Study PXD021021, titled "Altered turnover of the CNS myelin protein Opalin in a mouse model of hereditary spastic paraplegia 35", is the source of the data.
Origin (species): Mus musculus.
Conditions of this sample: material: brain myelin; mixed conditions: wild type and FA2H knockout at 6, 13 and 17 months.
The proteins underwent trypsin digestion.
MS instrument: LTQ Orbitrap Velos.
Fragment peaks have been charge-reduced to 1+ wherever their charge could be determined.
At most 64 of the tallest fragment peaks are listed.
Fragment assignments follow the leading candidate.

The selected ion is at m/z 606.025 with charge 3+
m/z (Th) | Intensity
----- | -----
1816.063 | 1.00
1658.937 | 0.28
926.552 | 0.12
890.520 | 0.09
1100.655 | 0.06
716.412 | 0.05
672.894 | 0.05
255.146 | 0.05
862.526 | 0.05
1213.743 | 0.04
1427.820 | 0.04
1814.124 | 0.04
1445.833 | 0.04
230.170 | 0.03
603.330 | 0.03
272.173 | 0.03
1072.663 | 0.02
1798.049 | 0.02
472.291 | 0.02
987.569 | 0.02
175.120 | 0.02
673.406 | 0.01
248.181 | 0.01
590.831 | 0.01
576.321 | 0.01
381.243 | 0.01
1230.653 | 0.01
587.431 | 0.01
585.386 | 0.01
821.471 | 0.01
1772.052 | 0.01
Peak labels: 175.120 (y1 +R), 272.173 (y2 +P), 472.291 (y4 +TV), 603.330 (y5 +M), 716.412 (y6 +I), 926.552 (y8 +PI), 587.431 (b1 +[+229.1629]-K[+229.1629]), 381.243 (b2^2 +C[+71.0371]), 890.520 (b3 +E), 987.569 (b4 +P), 1100.655 (b5 +I), 1213.743 (b6 +I), 672.894 (b7^2 +M), 1445.833 (b8 +T), 821.471 (b10^2 +VP), 255.146 (y2-NH3), 1427.820 (b8-H2O), 862.526 (a3), 1072.663 (a5), 1816.063 (p), 230.170 (tag ion)
Best match: [+229.1629]-K[+229.1629]C[+71.0371]EPIIMTVPR [confident, 99%]
Formula: C75[13C]8H144N18[15N]2O20S2
Calculated mass: 1815.0516 Da
Neutral mass: 1815.053 Da
Order taken from the database: none